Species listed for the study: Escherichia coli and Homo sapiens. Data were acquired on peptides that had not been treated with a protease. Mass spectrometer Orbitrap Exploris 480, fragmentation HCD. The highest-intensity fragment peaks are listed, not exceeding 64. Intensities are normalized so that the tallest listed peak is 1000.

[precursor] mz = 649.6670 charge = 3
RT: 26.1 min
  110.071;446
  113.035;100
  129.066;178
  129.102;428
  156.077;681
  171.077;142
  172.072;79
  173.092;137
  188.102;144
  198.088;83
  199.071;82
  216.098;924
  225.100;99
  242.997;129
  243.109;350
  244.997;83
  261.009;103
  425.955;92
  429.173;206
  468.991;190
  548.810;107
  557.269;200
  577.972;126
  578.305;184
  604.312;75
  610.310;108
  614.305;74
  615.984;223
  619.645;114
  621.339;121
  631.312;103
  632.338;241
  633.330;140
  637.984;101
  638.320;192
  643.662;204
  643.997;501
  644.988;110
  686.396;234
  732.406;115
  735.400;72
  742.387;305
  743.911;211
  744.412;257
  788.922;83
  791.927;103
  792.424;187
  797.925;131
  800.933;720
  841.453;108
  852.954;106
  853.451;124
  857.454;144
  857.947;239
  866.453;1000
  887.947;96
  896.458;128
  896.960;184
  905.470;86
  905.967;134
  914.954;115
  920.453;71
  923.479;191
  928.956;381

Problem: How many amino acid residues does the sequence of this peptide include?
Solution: 17 residues in total.

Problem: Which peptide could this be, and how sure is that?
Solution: {"TNMNDFKRVVGKKGESH": "confident"}

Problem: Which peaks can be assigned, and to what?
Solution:
imm(H) 110.071
y1 156.077
a2 188.102
b2-H2O 198.088
b2-NH3 199.071
b2 216.098
y2-H2O 225.100
y2 243.109
y4 429.173
y10 2+ 548.810
y5 557.269
y15 3+ 577.972
y15 3+ isotope 578.305
y16 3+ 615.984
prec-H2O 3+ 643.662
prec-NH3 3+ 643.997
y12 2+ 686.396
y13-NH3 2+ 735.400
y7 742.387
y13 2+ 743.911
y13 2+ isotope 744.412
y14-H2O 2+ 791.927
y14-NH3 2+ 792.424
y14 2+ 800.933
y8 841.453
b15 2+ 852.954
b15 2+ isotope 853.451
y15-H2O 2+ 857.454
y15-NH3 2+ 857.947
y15 2+ 866.453
b16-NH3 2+ 887.947
b16 2+ 896.458
b16 2+ isotope 896.960
y16-NH3 2+ 914.954
y16 2+ 923.479